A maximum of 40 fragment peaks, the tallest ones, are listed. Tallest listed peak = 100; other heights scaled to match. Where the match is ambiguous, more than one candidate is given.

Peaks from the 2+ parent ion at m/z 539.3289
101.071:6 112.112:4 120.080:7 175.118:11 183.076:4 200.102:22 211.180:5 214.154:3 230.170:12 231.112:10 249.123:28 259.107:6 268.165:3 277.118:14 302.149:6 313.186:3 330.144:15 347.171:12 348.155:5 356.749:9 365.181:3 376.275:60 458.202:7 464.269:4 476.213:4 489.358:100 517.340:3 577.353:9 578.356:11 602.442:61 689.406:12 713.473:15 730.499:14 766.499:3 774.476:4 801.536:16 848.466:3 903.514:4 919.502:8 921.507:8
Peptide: EFAQIIK[TMT6plex] 0.98
Mods: a TMT 6/10/11-plex tag on K7
Theoretical neutral mass: 1076.6433 Da
Mass error: -0.0 ppm
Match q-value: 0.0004
Measured neutral mass: 1076.643 Da
Order not shown by the fragments: E1-F2
Peaks accounted for: 376.275 y1 | 489.358 y2 | 602.442 y3 | 730.499 y4 | 801.536 y5 | 277.118 b2 | 348.155 b3 | 476.213 b4 | 713.473 y4-17 | 259.107 b2-18 | 330.144 b3-18 | 458.202 b4-18 | 249.123 a2 | 200.102 int. AQ | 313.186 int. AQI | 347.171 int. FAQ | 101.071 immonium Q | 120.080 immonium F | 230.170 tag ion

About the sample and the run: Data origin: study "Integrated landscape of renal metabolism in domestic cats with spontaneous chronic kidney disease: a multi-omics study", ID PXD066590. The specimen is from Felis catus. Experimental condition: material: kidney cortex. The proteins were cleaved with trypsin. MS used: Orbitrap Fusion Lumos.